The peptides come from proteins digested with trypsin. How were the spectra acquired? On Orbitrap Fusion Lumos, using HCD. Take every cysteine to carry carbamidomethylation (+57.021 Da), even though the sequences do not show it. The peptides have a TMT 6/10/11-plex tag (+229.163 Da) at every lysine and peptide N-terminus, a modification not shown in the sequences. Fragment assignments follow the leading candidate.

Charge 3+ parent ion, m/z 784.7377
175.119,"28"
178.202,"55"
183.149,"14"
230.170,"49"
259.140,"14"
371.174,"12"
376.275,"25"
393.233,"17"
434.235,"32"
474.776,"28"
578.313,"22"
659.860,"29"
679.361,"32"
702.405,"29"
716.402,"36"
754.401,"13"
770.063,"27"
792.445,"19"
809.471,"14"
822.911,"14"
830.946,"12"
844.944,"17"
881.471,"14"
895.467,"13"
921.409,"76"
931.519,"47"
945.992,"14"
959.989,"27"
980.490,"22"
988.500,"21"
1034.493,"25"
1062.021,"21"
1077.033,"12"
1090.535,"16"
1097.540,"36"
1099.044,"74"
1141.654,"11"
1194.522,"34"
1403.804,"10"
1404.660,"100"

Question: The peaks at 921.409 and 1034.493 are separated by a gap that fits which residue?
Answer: The match is leucine or isoleucine (L/I): gap 113.084, residue mass 113.084.

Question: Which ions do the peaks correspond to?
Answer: 175.12 (y1); 230.17 (cleaved tag); 259.14 (y2-NH3); 371.17 (int(PIC)); 393.23 (b1); 434.24 (y4); 474.78 (b6^2+); 578.31 (b3); 659.86 (b9^2+); 679.36 (b4); 716.40 (b10^2+); 792.45 (b5); 844.94 (b12^2+); 895.47 (b13^2+); 921.41 (y8); 931.52 (b6-NH3); 959.99 (b14^2+); 980.49 (y17^2+); 988.50 (b15^2+); 1034.49 (y9); 1141.65 (b8-NH3); 1194.52 (y10); 1404.66 (y12)

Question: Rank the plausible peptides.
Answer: {"YGQTLRPICLPCTEGTTR": "confident"}

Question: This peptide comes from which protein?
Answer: Complement factor B (Cfb, P04186), residues 585 to 602 (other genes whose proteins hold it: 1).